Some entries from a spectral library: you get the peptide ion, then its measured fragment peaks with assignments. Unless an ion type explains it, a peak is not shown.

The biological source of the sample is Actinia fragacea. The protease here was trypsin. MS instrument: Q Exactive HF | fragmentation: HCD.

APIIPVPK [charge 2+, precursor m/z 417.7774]
101.108 2 imm(K)
129.103 19 y1-H2O
130.087 7 y1-NH3
141.102 40 a2
147.113 25 y1
169.097 27 b2
226.155 14 y2-H2O
244.166 100 y2
254.187 2 a3
282.181 14 b3
310.213 4 int(IPV)
324.228 18 int(PII)
343.235 3 y3
367.270 5 a4
382.257 39 y7 2+
395.265 4 b4
407.266 3 int(IPVP)
421.282 5 int(PIIP)
423.296 2 int(IIPV)
440.287 49 y4
520.350 7 int(PIIPV)
553.370 35 y5
666.454 25 y6
763.505 5 y7
Match probability: 99%

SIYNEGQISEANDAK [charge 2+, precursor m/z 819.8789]
129.102 16 y1-H2O
136.075 100 imm(Y)
147.112 24 y1
173.128 99 a2
201.123 57 b2
216.097 18 int(NE-CO)
218.149 21 y2
244.092 22 int(NE)
278.112 46 int(YN)
301.114 9 int(NEG)
315.165 21 y3-H2O
330.165 12 int(ISE)
333.175 12 y3
364.185 11 b3
407.154 22 int(YNE)
430.193 13 y4-NH3
447.218 22 y4
518.254 36 y5
607.268 11 b5
647.298 17 y6
734.327 98 y7
847.411 61 y8
975.472 16 y9
1032.491 92 y10
1143.530 9 y11-H2O
1161.536 30 y11
1275.575 32 y12
1421.620 8 b13
1438.637 17 y13
Match probability: 99%

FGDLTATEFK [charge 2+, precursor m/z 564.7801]
102.055 8 imm(E)
120.080 100 imm(F)
129.102 21 y1-H2O
130.086 11 y1-NH3
147.112 19 y1
155.081 3 int(TA-H2O)
173.091 4 int(TA)
177.101 12 a2
187.143 4 int(LT-CO)
197.128 6 int(LT-H2O)
201.122 9 int(DL-CO)
205.096 13 b2
215.138 7 int(LT)
229.117 4 int(DL)
286.139 4 int(GDL)
294.180 15 y2
320.122 31 b3
405.211 7 y3-H2O
423.221 4 y3
524.269 8 y4
595.307 10 y5
696.352 20 y6
809.435 7 y7
924.461 10 y8
963.471 3 y9-H2O
981.483 21 y9
Match probability: 99%

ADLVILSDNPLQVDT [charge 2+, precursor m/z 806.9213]
101.071 6 imm(Q)
120.065 17 y1
183.148 7 int(PL-CO)
185.164 8 int(LV-CO)
187.070 6 b2
187.107 7 int(VD-CO)
200.138 6 int(QV-CO)
201.122 4 int(LS)
211.143 7 int(PL)
213.158 13 int(LV)
215.102 24 int(VD)
217.081 26 y2-H2O
228.133 7 int(QV)
235.091 27 y2
272.159 9 a3
300.154 100 b3
316.148 16 y3-H2O
317.107 6 int(SDN)
326.242 7 int(LVI)
328.185 10 int(DLV)
334.159 6 y3
339.201 38 int(PLQ)
343.159 7 int(QVD)
371.226 25 a4
399.221 79 b4
414.159 8 int(SDNP)
430.192 6 int(LSDN)
438.268 9 int(PLQV)
441.268 10 int(DLVI)
444.206 11 y4-H2O
453.241 8 int(NPLQ)
462.216 6 y4
484.309 10 a5
512.304 46 b5
553.294 15 int(PLQVD)
597.393 5 a6
625.388 17 b6
654.341 7 y6-H2O
672.352 18 y6
768.382 12 y7-H2O
941.489 14 b9
1038.543 5 b10
Match probability: 99%

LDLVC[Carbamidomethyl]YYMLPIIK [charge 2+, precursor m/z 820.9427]
129.102 5 y1-H2O
130.086 5 y1-NH3
133.043 9 imm(C(cam))
136.075 10 imm(Y)
147.112 9 y1
183.148 10 int(LP-CO)
185.164 12 int(LV-CO)
201.123 12 a2
211.143 18 int(LP)
213.159 5 int(LV)
229.117 47 b2
260.105 8 int(VC[Carbamidomethyl])
260.195 17 y2
296.105 11 int(C[Carbamidomethyl]Y-CO)
314.205 6 a3
324.100 10 int(C[Carbamidomethyl]Y)
324.227 14 int(LPI)
327.133 5 int(YY)
328.185 6 int(DLV)
342.201 62 b3
373.189 4 int(LVC[Carbamidomethyl])
413.274 8 a4
441.268 7 b4
458.171 6 int(YYM)
470.331 100 y4
487.161 24 int(C[Carbamidomethyl]YY)
488.214 4 int(DLVC[Carbamidomethyl])
583.416 16 y5
618.202 11 int(C[Carbamidomethyl]YYM)
714.454 15 y6
877.517 26 y7
1040.582 29 y8
1200.609 53 y9
1299.676 12 y10
1412.752 4 y11
Match probability: 99%

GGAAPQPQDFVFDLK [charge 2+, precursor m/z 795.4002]
101.071 7 imm(Q)
115.050 4 b2
120.080 10 imm(F)
129.102 9 y1-H2O
130.086 4 y1-NH3
147.112 12 y1
186.087 67 b3
198.123 18 int(PQ-CO)
216.097 5 int(QD-CO)
226.118 67 int(PQ)
229.128 20 a4
244.092 13 int(QD)
257.123 17 b4
260.196 17 y2
341.144 9 int(PQD)
354.177 3 b5
375.221 5 y3
454.237 4 a6
482.232 5 b6
488.211 6 int(PQDF)
522.290 11 y4
554.784 11 y9 2+
566.250 3 int(PQPQD)
587.278 7 int(PQDFV)
621.356 7 y5
658.823 4 y11-NH3 2+
659.328 4 y11-NH3 2+ isotope
667.343 8 y11 2+
768.421 8 y6
883.450 9 y7
1108.562 100 y9
1219.593 9 y10-NH3
1333.674 25 y11
1334.673 28 y11 isotope
Match probability: 99%